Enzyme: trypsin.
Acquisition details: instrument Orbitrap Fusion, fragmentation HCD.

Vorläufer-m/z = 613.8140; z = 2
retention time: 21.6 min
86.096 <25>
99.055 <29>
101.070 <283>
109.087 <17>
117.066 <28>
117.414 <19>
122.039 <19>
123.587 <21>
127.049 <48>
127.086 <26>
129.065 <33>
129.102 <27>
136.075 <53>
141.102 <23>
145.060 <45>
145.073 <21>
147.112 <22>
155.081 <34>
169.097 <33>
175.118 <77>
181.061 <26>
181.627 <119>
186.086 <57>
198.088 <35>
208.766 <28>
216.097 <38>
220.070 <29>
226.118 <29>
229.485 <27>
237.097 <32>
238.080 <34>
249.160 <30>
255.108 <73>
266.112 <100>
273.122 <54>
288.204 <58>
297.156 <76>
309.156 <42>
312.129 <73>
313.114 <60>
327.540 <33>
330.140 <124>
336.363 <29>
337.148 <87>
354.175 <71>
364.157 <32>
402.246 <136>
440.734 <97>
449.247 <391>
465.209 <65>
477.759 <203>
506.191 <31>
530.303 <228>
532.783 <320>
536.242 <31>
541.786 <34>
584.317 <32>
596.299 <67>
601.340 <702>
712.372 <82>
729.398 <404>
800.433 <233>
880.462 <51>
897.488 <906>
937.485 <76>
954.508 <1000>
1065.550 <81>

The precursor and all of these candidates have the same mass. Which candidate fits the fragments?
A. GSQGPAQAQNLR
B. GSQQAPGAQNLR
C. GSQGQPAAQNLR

A

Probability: 0.99
Ions assigned: {"imm(L/I)": 86.096, "imm(Q)": 101.070, "a2": 117.066, "b2-18": 127.049, "internal-GP-28": 127.086, "internal-PA-28": 141.102, "b2": 145.060, "internal-GP": 155.081, "internal-PA": 169.097, "y1": 175.118, "internal-QG": 186.086, "internal-SQ-18": 198.088, "internal-SQ": 216.097, "internal-GPA": 226.118, "b3-18": 255.108, "b3": 273.122, "y2": 288.204, "internal-PAQ": 297.156, "b4-18": 312.129, "b4-17": 313.114, "b4": 330.140, "internal-QGPA": 354.175, "y3": 402.246, "y8-17^2": 440.734, "y8^2": 449.247, "y9^2": 477.759, "y4": 530.303, "y10^2": 541.786, "y5-17": 584.317, "y5": 601.340, "y6-17": 712.372, "y6": 729.398, "y7": 800.433, "y8-17": 880.462, "y8": 897.488, "y9-17": 937.485, "y9": 954.508, "y10-17": 1065.550}